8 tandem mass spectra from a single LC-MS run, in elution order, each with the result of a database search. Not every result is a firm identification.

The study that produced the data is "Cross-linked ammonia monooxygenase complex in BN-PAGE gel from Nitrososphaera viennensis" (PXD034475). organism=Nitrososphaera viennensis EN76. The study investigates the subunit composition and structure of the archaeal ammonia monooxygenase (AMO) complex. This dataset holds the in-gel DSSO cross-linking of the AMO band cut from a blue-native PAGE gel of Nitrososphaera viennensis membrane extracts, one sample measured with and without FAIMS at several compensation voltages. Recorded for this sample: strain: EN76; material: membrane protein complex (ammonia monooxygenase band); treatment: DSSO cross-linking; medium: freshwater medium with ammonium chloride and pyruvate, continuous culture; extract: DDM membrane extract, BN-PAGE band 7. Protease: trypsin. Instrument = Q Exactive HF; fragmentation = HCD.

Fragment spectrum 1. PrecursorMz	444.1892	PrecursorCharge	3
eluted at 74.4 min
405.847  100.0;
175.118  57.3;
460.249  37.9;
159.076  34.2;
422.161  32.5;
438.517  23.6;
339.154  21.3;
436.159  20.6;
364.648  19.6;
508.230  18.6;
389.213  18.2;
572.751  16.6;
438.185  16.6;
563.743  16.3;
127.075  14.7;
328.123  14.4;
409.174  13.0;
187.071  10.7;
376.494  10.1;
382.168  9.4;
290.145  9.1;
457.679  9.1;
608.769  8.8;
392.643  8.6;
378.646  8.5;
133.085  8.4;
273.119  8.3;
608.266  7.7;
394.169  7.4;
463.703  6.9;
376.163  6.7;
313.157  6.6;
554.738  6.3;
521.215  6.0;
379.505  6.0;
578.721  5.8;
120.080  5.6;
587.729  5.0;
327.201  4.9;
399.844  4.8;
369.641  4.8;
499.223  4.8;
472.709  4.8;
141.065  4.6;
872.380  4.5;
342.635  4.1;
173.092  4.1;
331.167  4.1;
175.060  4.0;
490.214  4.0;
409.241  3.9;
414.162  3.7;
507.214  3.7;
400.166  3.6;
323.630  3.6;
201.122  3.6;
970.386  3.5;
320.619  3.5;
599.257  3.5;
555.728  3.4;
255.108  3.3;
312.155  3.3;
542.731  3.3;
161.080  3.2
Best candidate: DAEAFLGEAVDR and a calcium ion in place of two protons (+37.947 Da), position not fixed by the fragments
ID confidence: probable
From protein: Chaperone protein DnaK (dnaK, A0A060HMF2)
Precursor neutral mass: 1329.546 Da
Assigned peaks: 175.12 is y1+, 290.15 is y2+, 389.21 is y3+, 460.25 is y4+, 342.64 is y6++, 472.71 is y8++, 508.23 is y9++, 339.15 is y9+++, 572.75 is y10++, 382.17 is y10+++, 608.27 is y11++, 405.85 is y11+++, 187.07 is b2+, 273.12 is y2-NH3+, 463.70 is y8-H2O++, 499.22 is y9-H2O++, 563.74 is y10-H2O++, 599.26 is y11-H2O++, 159.08 is a2+, 438.19 is precursor-H2O+++, 438.52 is precursor-NH3+++, 120.08 is immonium F, 608.77 is y11++ isotope

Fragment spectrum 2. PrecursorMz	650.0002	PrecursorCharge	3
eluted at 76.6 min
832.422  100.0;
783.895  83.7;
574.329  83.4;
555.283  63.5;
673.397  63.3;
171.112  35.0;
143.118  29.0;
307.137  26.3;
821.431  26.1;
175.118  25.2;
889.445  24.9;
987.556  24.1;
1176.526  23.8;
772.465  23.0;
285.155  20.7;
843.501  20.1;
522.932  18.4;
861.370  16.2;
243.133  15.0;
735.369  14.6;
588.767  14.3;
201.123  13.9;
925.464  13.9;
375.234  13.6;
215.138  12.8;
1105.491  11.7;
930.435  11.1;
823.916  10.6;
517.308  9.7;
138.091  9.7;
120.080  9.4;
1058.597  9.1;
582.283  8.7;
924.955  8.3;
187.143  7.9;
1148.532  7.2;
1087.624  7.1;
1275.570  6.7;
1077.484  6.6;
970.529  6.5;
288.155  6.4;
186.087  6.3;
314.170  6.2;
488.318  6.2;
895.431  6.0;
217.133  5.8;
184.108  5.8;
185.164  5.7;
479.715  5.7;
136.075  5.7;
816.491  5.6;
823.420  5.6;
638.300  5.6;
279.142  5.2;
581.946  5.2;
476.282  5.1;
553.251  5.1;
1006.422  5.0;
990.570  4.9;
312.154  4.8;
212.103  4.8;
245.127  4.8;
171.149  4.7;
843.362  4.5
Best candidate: VANPPGDSTPFAVVGQTLR plus a sodium ion in place of a proton (+21.982 Da), site not determined
ID confidence: probable
From protein: ABC efflux transporter, FtsX-domain permease protein (NVIE_028560, A0A060HPR4)
Precursor neutral mass: 1946.979 Da
Assigned peaks: 175.12 is y1+, 517.31 is y4+, 574.33 is y5+, 673.40 is y6+, 772.47 is y7+, 843.50 is y8+, 990.57 is y9+, 1087.62 is y10+, 735.37 is y14++, 783.90 is y15++, 832.42 is y16++, 555.28 is y16+++, 889.45 is y17++, 924.96 is y18++, 171.11 is b2+, 285.16 is b3+, 861.37 is b9+, 1105.49 is b11+, 1176.53 is b12+, 823.42 is y16-H2O++, 823.92 is y16-NH3++, 843.36 is b9-H2O+, 143.12 is a2+, 1148.53 is a12+, 184.11 is internal-NP-CO, 186.09 is internal-AN, 187.14 is internal-TL-CO, 212.10 is internal-NP, 215.14 is internal-TL, 217.13 is internal-PF-CO, 245.13 is internal-PF, 120.08 is immonium F, 925.46 is y18++ isotope

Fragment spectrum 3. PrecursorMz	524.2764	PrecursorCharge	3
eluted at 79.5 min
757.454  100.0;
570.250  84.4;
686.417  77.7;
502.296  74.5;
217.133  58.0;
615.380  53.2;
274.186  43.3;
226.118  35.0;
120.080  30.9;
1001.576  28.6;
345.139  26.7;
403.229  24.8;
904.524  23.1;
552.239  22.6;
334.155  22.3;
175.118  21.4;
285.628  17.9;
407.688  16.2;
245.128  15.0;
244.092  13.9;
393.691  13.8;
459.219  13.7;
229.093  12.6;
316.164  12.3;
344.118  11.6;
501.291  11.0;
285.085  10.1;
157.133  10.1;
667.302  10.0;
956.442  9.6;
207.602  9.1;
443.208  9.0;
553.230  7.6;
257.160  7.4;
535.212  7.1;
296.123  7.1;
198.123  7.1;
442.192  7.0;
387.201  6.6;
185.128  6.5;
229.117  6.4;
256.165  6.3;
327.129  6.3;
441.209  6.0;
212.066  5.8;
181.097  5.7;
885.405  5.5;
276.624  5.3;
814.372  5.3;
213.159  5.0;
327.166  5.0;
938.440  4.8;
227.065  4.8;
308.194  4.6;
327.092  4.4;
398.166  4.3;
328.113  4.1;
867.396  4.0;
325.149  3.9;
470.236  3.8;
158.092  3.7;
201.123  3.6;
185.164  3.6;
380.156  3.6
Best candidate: QDTPQPFAAIVEVR
ID confidence: confident
Precursor error: -4.9 ppm
Intensity explained: 82%
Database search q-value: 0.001
From protein: Uncharacterized protein (NVIE_016740, A0A060HS03)
Precursor neutral mass: 1569.807 Da
Residues the ladder does not order: Q1-D2
Assigned peaks: 175.12 is y1+, 274.19 is y2+, 403.23 is y3+, 502.30 is y4+, 615.38 is y5+, 308.19 is y5++, 686.42 is y6+, 757.45 is y7+, 904.52 is y8+, 1001.58 is y9+, 501.29 is y9++, 244.09 is b2+, 345.14 is b3+, 442.19 is b4+, 570.25 is b5+, 667.30 is b6+, 814.37 is b7+, 885.41 is b8+, 956.44 is b9+, 158.09 is y1-NH3+, 257.16 is y2-NH3+, 227.07 is b2-NH3+, 327.13 is b3-H2O+, 328.11 is b3-NH3+, 552.24 is b5-H2O+, 867.40 is b8-H2O+, 938.44 is b9-H2O+, 157.13 is internal-AI-CO, 185.13 is internal-AI, 185.16 is internal-IV-CO, 198.12 is internal-PQ-CO, 201.12 is internal-VE-CO, 213.16 is internal-IV, 217.13 is internal-PF-CO, 226.12 is internal-PQ, 229.12 is internal-VE, 245.13 is internal-PF, 256.17 is internal-AAI, 316.16 is internal-PFA, 327.17 is internal-TPQ, 387.20 is internal-PFAA, 470.24 is internal-PQPF, 120.08 is immonium F

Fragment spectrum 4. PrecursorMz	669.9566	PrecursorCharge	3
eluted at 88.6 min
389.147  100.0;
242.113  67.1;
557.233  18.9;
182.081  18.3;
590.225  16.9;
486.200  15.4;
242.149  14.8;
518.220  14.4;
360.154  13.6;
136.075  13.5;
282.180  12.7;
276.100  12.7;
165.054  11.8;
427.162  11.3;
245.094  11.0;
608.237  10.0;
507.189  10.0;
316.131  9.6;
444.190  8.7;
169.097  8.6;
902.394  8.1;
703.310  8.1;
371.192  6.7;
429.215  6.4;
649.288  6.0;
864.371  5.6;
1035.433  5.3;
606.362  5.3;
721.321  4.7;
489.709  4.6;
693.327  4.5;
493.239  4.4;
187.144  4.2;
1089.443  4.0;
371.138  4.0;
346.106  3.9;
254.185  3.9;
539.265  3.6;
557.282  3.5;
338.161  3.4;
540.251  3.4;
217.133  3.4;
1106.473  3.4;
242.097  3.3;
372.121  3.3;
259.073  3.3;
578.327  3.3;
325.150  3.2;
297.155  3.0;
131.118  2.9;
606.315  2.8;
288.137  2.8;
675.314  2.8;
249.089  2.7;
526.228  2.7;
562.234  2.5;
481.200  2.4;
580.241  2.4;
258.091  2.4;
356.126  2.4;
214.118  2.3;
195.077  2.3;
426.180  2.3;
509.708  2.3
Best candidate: IQEYDTNNGAPFDM(+15.99)TIY
ID confidence: probable
Precursor error: -4.4 ppm
Intensity explained: 15%
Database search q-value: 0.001
From protein: Uncharacterized protein (NVIE_027290, A0A060HPE4)
Precursor neutral mass: 2006.848 Da
Residues the ladder does not order: I1-Q2, Y4-D5, T6-N7, N8-G9, P11-I16
Assigned peaks: 182.08 is y1+, 902.39 is y7+, 242.15 is b2+, 371.19 is b3+, 649.29 is b5+, 864.37 is b7+, 1035.43 is b9+, 1106.47 is b10+, 1089.44 is b10-NH3+, 136.08 is immonium Y

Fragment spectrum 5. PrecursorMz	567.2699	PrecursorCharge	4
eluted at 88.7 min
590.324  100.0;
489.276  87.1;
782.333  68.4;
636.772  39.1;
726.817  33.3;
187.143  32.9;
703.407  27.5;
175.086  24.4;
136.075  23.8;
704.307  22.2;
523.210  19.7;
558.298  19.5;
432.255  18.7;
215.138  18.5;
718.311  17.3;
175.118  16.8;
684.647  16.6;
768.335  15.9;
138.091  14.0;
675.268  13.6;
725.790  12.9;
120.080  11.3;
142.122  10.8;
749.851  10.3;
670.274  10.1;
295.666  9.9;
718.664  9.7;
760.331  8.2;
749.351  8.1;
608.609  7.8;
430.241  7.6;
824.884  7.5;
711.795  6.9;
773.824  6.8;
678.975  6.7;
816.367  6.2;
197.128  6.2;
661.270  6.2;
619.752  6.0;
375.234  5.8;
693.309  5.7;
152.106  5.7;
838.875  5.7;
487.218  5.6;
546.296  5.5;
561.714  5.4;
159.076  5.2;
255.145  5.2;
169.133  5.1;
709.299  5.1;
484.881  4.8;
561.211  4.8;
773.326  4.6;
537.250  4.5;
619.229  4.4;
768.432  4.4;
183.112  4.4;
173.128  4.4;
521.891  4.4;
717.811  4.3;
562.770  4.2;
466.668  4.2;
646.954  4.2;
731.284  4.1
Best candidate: LTIDGQTYDINYQITGGSLR with a calcium ion in place of two protons (+37.947 Da) (unlocalised)
ID confidence: possible
Precursor neutral mass: 2265.050 Da
Assigned peaks: 175.12 is y1+, 375.23 is y3+, 432.26 is y4+, 489.28 is y5+, 590.32 is y6+, 295.67 is y6++, 703.41 is y7+, 215.14 is b2+, 197.13 is b2-H2O+, 187.14 is a2+, 562.77 is precursor-H2O++++, 136.08 is immonium Y

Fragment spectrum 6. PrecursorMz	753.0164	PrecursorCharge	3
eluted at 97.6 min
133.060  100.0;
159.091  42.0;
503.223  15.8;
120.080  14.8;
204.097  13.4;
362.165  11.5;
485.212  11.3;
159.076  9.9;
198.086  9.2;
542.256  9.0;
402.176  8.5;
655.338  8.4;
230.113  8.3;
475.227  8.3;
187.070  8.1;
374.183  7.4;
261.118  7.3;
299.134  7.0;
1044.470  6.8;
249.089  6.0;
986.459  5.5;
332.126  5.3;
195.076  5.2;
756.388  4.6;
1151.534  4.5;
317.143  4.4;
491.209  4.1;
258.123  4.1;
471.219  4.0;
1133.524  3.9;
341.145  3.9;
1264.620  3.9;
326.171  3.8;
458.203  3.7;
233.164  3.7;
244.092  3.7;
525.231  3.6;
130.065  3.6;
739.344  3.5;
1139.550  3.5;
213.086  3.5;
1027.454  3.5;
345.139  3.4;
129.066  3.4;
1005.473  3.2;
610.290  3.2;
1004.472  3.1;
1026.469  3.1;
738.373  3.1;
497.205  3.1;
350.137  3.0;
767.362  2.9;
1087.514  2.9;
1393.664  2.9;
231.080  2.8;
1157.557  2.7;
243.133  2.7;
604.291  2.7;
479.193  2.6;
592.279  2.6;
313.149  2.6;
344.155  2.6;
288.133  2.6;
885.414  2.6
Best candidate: GSAWTPTTGNAITM(+15.99)TFIETGAN
ID confidence: probable
Precursor error: -4.2 ppm
Intensity explained: 76%
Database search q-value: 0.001
From protein: Uncharacterized protein (NVIE_016740, A0A060HS03)
Precursor neutral mass: 2256.027 Da
Residues the ladder does not order: G1-W4, P6-A11, T13-F16
Assigned peaks: 133.06 is y1+, 204.10 is y2+, 261.12 is y3+, 362.17 is y4+, 491.21 is y5+, 604.29 is y6+, 402.18 is b4+, 503.22 is b5+, 1044.47 is b11+, 1157.56 is b12+, 187.07 is y2-NH3+, 244.09 is y3-NH3+, 344.16 is y4-H2O+, 345.14 is y4-NH3+, 198.09 is b3-H2O+, 485.21 is b5-H2O+, 1026.47 is b11-H2O+, 1139.55 is b12-H2O+, 374.18 is a4+, 475.23 is a5+, 129.07 is internal-GA, 159.08 is internal-SA, 230.11 is internal-TGA, 231.08 is internal-TM(+15.99)-H2O, 243.13 is internal-IE, 249.09 is internal-TM(+15.99), 258.12 is internal-AW, 288.13 is internal-WT, 332.13 is internal-TM(+15.99)T-H2O, 350.14 is internal-TM(+15.99)T, 471.22 is internal-PTTGN, 497.21 is internal-TM(+15.99)TF, 542.26 is internal-PTTGNA, 120.08 is immonium F, 159.09 is immonium W

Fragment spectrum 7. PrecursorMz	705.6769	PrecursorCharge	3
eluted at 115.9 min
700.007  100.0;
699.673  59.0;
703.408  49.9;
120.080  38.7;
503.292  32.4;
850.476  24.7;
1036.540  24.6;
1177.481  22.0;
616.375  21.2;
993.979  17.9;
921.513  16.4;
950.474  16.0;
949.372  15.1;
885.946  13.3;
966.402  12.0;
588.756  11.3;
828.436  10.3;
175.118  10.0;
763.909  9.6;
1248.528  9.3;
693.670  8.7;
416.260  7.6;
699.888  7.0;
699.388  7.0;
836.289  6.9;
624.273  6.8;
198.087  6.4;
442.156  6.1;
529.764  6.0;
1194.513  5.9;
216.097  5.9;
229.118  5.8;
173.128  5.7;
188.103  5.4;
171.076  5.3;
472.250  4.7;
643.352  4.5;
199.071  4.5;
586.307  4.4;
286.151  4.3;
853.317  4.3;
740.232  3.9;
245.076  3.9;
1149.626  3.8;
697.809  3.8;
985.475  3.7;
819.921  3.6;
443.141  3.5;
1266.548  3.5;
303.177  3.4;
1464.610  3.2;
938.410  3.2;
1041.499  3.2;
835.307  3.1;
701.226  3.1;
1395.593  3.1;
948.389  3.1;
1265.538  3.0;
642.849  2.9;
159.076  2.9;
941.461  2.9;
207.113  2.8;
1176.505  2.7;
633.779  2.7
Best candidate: QSEDEELLIDAFSLSLQR, carrying a sodium ion in place of a proton (+21.982 Da) at an undetermined site
ID confidence: probable
From protein: DUF432 domain-containing protein (NVIE_000120, A0A060HBN5)
Precursor neutral mass: 2114.009 Da
Assigned peaks: 175.12 is y1+, 303.18 is y2+, 416.26 is y3+, 503.29 is y4+, 616.38 is y5+, 703.41 is y6+, 850.48 is y7+, 921.51 is y8+, 1036.54 is y9+, 1149.63 is y10+, 763.91 is y13++, 828.44 is y14++, 885.95 is y15++, 950.47 is y16++, 993.98 is y17++, 216.10 is b2+, 740.23 is b6+, 853.32 is b7+, 966.40 is b8+, 1194.51 is b10+, 1265.54 is b11+, 286.15 is y2-NH3+, 819.92 is y14-NH3++, 941.46 is y16-H2O++, 985.48 is y17-NH3++, 198.09 is b2-H2O+, 199.07 is b2-NH3+, 442.16 is b4-H2O+, 443.14 is b4-NH3+, 835.31 is b7-H2O+, 836.29 is b7-NH3+, 948.39 is b8-H2O+, 949.37 is b8-NH3+, 1176.51 is b10-H2O+, 1177.48 is b10-NH3+, 1248.53 is b11-NH3+, 1395.59 is b12-NH3+, 188.10 is a2+, 938.41 is a8+, 699.67 is precursor-H2O+++, 700.01 is precursor-NH3+++, 229.12 is internal-ID, 245.08 is internal-ED, 120.08 is immonium F, 1266.55 is b11+ isotope

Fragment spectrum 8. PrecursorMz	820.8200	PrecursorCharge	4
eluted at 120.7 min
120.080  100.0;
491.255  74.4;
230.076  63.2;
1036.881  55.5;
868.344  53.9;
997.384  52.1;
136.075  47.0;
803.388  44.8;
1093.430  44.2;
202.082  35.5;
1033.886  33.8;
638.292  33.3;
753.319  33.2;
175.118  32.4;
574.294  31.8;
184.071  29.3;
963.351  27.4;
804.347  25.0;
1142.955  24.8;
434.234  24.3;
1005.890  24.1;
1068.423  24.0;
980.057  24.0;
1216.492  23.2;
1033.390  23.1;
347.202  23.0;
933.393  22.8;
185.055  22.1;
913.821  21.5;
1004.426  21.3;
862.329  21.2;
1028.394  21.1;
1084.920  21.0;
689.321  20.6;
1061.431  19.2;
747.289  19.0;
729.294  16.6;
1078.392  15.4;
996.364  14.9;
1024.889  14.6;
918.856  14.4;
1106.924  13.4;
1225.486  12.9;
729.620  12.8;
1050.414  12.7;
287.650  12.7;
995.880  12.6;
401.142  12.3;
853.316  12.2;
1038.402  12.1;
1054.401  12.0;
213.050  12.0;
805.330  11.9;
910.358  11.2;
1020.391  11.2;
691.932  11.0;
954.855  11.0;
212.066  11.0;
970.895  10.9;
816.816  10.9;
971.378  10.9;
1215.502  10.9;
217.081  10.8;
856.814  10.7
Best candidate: NDNGTDSEYVIFVDDVEDFAEDDM(+15.99)GSATR + a calcium ion in place of two protons (+37.947 Da) (site open)
ID confidence: probable
From protein: PEFG-CTERM sorting domain-containing protein (NVIE_013530, A0A060HPV9)
Precursor neutral mass: 3279.251 Da
Assigned peaks: 175.12 is y1+, 347.20 is y3+, 434.23 is y4+, 491.26 is y5+, 638.29 is y6+, 753.32 is y7+, 868.34 is y8+, 997.38 is y9+, 1068.42 is y10+, 1215.50 is y11+, 913.82 is y16++, 963.35 is y17++, 1036.88 is y18++, 1093.43 is y19++, 1142.96 is y20++, 230.08 is b2+, 401.14 is b4+, 574.29 is y6-CH4SO+, 689.32 is y7-CH4SO+, 804.35 is y8-CH4SO+, 933.39 is y9-CH4SO+, 1004.43 is y10-CH4SO+, 1050.41 is y10-H2O+, 1061.43 is y19-CH4SO++, 1084.92 is y19-NH3++, 212.07 is b2-H2O+, 213.05 is b2-NH3+, 1078.39 is b10-NH3+, 202.08 is a2+, 217.08 is internal-TD, 120.08 is immonium F, 136.08 is immonium Y